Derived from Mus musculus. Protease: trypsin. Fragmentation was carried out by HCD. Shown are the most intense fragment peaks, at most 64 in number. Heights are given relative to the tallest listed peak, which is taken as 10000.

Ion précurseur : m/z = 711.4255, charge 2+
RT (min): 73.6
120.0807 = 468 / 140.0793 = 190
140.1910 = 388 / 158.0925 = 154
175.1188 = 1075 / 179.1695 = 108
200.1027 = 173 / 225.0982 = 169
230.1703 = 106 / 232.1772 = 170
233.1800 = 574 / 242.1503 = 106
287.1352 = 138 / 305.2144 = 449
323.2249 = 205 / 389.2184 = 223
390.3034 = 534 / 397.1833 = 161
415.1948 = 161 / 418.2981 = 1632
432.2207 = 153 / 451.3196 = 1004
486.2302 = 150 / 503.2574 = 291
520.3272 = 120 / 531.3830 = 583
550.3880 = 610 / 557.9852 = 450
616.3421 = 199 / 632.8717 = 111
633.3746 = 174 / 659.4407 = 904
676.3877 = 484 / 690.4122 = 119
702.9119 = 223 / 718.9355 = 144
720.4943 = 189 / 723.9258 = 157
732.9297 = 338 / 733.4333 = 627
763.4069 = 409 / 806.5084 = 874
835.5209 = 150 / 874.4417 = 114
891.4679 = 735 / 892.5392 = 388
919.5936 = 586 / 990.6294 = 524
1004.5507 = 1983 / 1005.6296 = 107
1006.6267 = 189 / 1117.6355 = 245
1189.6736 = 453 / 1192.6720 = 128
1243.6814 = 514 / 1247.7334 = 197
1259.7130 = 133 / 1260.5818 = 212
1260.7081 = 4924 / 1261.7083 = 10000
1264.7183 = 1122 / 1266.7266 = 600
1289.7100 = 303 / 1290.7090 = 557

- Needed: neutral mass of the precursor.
  Using (m/z − 1.00728) × 2, the mass is 1420.836 Da.

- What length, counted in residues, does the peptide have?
  Peptide length = 9 residues.

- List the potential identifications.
  [TMTpro]-IIQFIAQER 0.99

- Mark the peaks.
  175.1188 [y(1)] | 432.2207 [y(3)] | 503.2574 [y(4)] | 616.3421 [y(5)] | 763.4069 [y(6)] | 891.4679 [y(7)] | 1004.5507 [y(8)] | 418.2981 [b(1)] | 531.3830 [b(2)] | 659.4407 [b(3)] | 806.5084 [b(4)] | 919.5936 [b(5)] | 990.6294 [b(6)] | 1247.7334 [b(8)] | 158.0925 [y(1)-NH3] | 287.1352 [y(2)-NH3] | 415.1948 [y(3)-NH3] | 486.2302 [y(4)-NH3] | 874.4417 [y(7)-NH3] | 390.3034 [a(1)] | 702.9119 [precursor-NH3++] | 389.2184 [internal-IQF] | 120.0807 [F immonium] | 305.2144 [tag ion]

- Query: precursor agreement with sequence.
  The calculated m/z equals 711.4254; accordingly, the error equals +0.1 ppm.

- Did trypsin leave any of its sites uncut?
  None were missed.